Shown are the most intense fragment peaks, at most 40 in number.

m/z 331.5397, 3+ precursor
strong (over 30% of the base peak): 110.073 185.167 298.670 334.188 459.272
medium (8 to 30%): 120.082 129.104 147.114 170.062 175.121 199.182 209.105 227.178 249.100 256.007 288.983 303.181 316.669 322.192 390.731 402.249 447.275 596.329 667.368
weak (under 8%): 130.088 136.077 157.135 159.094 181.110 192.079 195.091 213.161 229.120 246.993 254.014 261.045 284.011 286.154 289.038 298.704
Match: VLLAHGVGAR (high, 99%)
Modified residues: none | Monoisotopic mass: 991.5927 Da | Share of listed intensity explained: 74% | Cleavages seen: 8 of 9 | Protein: Carbohydrate sulfotransferase 7 (CHST7, Q9NS84) | Protein's organism: Homo sapiens
Annotation:
110.073	H immonium
175.121	y1
181.110	internal AH-CO
185.167	a2
195.091	internal HG
199.182	internal LL-CO
209.105	internal AH
213.161	b2
227.178	internal LL
286.154	y3-NH3
298.670	y6(2+)
303.181	y3
322.192	internal LAH
334.188	y7(2+)
390.731	y8(2+)
402.249	y4
447.275	y9(2+)
459.272	y5
596.329	y6
667.368	y7

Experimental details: The sample under study is from Homo sapiens. Cleaved with trypsin. Fragmented using HCD.